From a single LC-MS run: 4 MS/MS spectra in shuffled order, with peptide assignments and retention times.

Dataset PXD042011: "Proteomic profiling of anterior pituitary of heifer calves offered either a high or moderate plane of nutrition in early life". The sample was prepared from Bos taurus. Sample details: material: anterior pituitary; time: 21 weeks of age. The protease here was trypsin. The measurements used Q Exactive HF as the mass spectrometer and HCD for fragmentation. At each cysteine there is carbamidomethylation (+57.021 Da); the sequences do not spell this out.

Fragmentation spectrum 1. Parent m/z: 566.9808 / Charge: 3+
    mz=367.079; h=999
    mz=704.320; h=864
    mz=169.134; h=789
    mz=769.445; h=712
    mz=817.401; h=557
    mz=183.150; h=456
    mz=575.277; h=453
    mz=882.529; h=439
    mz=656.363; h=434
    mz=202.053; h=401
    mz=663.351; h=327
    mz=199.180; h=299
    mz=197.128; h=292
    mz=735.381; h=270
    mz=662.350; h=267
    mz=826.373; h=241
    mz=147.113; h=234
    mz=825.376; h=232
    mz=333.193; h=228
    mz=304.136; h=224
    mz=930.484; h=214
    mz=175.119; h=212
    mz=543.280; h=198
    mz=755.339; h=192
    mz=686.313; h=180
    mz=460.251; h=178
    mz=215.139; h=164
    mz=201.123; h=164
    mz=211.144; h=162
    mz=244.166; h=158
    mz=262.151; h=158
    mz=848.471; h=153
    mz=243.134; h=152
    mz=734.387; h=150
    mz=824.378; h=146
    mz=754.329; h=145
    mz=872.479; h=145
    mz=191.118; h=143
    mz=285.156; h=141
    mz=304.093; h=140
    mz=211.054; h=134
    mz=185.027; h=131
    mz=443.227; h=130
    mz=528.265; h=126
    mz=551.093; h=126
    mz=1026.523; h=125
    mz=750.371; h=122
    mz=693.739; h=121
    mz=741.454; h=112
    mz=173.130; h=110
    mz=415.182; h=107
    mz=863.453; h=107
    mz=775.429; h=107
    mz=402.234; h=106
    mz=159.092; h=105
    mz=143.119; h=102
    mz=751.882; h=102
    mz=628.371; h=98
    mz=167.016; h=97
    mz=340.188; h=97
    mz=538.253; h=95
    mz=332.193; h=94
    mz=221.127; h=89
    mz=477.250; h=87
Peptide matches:
- KLGEDLLLLEDQNAK [99%]
Fragment annotation: 704.320 (y6), 769.445 (b7), 817.401 (y7), 575.277 (y5), 882.529 (b8), 656.363 (b6), 147.113 (y1), 930.484 (y8), 543.280 (b5), 686.313 (y6-H2O), 460.251 (y4), 201.123 (y2-NH3), 443.227 (y4-NH3), 741.454 (a7), 415.182 (LGED internal), 332.193 (y3)
RT (min): 59.9

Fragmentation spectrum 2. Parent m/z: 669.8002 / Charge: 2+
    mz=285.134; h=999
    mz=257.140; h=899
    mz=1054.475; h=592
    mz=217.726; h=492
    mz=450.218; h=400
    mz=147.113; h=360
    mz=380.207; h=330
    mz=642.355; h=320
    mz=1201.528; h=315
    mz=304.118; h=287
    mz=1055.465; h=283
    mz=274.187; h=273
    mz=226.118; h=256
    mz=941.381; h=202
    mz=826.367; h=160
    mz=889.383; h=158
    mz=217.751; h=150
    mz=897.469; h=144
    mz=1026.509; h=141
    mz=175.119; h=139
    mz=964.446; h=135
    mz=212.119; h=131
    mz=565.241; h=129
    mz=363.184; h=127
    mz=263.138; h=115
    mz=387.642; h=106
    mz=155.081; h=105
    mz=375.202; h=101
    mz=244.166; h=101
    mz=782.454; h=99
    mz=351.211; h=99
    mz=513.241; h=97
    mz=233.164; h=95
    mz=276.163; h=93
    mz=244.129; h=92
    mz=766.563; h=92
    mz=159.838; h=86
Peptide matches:
- HFLDNFDSSEK [99%]
Fragment annotation: 285.134 (b2), 257.140 (a2), 1054.475 (y9), 450.218 (y4), 147.113 (y1), 380.207 (b3-H2O), 1201.528 (y10), 941.381 (y8), 826.367 (y7), 889.383 (b7), 565.241 (y5), 363.184 (y3), 513.241 (b4)
RT (min): 35.8

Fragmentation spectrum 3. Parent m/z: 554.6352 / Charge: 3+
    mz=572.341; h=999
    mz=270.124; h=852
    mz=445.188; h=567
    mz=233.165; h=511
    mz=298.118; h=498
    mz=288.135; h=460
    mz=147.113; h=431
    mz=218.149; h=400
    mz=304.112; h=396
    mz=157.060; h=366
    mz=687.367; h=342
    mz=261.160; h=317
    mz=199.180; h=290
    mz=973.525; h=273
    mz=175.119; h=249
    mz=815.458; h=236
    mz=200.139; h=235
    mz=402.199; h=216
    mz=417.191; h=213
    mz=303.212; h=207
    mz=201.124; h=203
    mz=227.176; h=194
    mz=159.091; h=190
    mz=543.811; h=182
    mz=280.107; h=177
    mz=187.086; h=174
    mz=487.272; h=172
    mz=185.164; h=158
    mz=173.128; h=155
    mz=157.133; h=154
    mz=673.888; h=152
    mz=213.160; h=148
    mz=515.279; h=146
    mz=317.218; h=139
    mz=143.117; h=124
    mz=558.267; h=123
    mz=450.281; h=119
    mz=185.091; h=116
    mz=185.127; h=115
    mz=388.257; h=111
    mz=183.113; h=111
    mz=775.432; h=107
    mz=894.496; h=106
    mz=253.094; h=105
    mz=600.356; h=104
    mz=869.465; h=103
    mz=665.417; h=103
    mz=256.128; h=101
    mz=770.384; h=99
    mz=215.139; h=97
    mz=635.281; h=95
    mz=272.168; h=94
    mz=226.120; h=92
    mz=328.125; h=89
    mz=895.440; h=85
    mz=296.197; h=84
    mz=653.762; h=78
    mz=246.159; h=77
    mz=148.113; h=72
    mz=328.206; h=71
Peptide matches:
- EWFLLSAKDPSAVAK [99%]
Fragment annotation: 572.341 (y6), 445.188 (b3-H2O), 233.165 (FL-CO internal), 298.118 (b2-H2O), 288.135 (a2), 147.113 (y1), 218.149 (y2), 687.367 (y7), 261.160 (FL internal), 199.180 (LL-CO internal), 973.525 (y10), 815.458 (y8), 200.139 (y2-H2O), 402.199 (SAKD internal), 201.124 (y2-NH3), 227.176 (LL internal), 159.091 (imm W), 543.811 (y11++), 487.272 (y10++), 673.888 (y13++), 317.218 (y3), 558.267 (b4-H2O), 185.091 (PS internal), 388.257 (y4), 600.356 (y12++), 869.465 (y9-NH3), 256.128 (PSA internal)
RT (min): 67.6

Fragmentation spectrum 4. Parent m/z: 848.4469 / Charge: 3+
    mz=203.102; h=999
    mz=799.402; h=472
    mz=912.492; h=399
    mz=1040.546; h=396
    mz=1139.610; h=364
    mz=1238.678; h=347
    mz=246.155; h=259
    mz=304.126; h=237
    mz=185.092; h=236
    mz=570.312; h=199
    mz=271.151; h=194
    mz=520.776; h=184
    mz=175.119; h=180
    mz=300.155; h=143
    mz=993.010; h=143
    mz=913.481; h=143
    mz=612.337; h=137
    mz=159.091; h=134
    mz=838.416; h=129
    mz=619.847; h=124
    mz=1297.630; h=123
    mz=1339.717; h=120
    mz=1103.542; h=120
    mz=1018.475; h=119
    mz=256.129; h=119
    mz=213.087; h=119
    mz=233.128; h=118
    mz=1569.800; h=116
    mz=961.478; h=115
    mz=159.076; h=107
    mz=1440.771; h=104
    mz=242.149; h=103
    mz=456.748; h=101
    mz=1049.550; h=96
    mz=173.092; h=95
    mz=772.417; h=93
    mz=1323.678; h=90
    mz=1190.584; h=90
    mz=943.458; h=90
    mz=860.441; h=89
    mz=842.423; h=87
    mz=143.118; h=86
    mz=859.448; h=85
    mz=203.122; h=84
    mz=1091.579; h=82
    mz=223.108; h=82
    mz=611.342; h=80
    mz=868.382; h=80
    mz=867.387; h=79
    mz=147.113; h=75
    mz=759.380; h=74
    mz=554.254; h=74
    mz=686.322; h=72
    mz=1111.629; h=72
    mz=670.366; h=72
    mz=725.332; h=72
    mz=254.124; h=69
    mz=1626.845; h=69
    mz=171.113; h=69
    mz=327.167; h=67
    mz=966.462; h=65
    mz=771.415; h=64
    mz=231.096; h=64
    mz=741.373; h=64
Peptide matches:
- NRPSSGSLIQVVTTEGKTELTAASP [99%]
Fragment annotation: 203.102 (y2), 799.402 (b8), 912.492 (b9), 1040.546 (b10), 1139.610 (b11), 1238.678 (b12), 185.092 (y2-H2O), 570.312 (b11++), 271.151 (b2), 520.776 (b10++), 993.010 (b19++), 619.847 (b12++), 1339.717 (b13), 1103.542 (y11), 256.129 (y3-H2O), 213.087 (TE-H2O internal), 1569.800 (b15), 159.076 (AS internal), 1440.771 (b14), 242.149 (IQ internal), 456.748 (b9++), 1049.550 (b20++), 173.092 (TA internal), 1091.579 (b21-NH3++), 611.342 (b12-NH3++), 686.322 (b7), 670.366 (b13++), 254.124 (b2-NH3), 1626.845 (b16), 327.167 (y4-H2O), 231.096 (TE internal)
RT (min): 70.8